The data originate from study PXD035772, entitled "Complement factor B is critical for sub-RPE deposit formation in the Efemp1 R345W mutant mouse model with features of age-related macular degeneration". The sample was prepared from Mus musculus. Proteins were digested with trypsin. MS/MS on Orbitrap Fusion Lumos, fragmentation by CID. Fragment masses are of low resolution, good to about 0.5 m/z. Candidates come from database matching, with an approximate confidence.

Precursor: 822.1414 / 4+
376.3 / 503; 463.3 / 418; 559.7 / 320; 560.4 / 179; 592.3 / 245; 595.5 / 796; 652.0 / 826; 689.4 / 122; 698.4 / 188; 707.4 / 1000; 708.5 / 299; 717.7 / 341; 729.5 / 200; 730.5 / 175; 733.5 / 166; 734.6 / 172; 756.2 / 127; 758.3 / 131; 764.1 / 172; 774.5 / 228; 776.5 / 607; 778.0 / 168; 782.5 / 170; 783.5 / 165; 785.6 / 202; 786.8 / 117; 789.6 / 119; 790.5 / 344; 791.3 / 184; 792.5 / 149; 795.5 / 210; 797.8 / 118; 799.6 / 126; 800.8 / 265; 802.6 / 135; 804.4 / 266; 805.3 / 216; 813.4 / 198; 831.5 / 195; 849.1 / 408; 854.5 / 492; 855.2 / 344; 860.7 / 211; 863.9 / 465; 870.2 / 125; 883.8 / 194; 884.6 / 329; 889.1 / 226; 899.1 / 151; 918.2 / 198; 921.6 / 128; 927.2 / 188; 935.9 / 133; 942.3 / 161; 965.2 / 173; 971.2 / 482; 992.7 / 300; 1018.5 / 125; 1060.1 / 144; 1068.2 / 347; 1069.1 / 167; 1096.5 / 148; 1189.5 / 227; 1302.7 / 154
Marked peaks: 376.3 y1 | 463.3 y2 | 592.3 y3 | 595.5 b11++ | 689.4 y4-H2O | 707.4 y4 | 708.5 y4 M+1 | 717.7 b13++ | 774.5 b6 or b14++ | 831.5 b15++ | 870.2 y13++ | 889.1 b16++ | 921.6 y6 | 927.2 y14++ | 992.7 y15++ | 1068.2 b19++ | 1189.5 b11 | 1302.7 b12
Leading candidate: (tmt)-GAESAESADAAIMNNDPNFTETIDESK(tmt) (confidence 90%)
Modified residues: a TMT 6/10/11-plex tag on the N-terminus and a TMT 6/10/11-plex tag on K27 | Monoisotopic mass: 3284.5396 Da | Precursor mass error: -1.0 ppm | Intensity explained: 35% | Bonds covered: 12 of 26 | Order not fixed by the main ion series: G1-A11, P17-F19, T20-E21, T22-I23